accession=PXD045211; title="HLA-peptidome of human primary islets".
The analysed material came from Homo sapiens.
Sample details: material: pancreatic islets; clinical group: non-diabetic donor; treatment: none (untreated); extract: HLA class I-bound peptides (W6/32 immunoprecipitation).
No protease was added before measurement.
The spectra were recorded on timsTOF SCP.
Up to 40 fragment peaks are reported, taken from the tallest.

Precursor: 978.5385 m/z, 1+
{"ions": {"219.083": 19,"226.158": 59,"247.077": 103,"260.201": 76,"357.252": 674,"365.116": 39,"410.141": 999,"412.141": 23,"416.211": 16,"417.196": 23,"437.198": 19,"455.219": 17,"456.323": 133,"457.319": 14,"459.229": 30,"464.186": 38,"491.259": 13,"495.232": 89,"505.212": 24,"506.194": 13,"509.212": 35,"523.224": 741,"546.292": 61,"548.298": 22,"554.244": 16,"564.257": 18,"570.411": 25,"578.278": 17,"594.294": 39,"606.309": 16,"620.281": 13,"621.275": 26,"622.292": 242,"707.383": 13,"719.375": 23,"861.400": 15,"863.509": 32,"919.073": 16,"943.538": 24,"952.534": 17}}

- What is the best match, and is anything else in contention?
  DMYLVPKL, probability 99%

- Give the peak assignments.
  410.141 [b3], 523.224 [b4], 357.252 [y3], 622.292 [b5], 456.323 [y4], 247.077 [b2], 495.232 [a4], 260.201 [y2], 226.158 [internal PK], 594.294 [a5], 863.509 [y7], 505.212 [b4-H2O], 219.083 [a2], 457.319 [y4 isotope]

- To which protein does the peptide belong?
  DNA-directed RNA polymerase III subunit RPC3 (POLR3C, Q9BUI4), residues 186 to 193.

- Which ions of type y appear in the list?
  y2, y3, y4 and y7.

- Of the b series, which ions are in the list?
  b2, b3, b4 and b5.

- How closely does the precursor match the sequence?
  +5.8 ppm, based on a calculated m/z of 978.5329.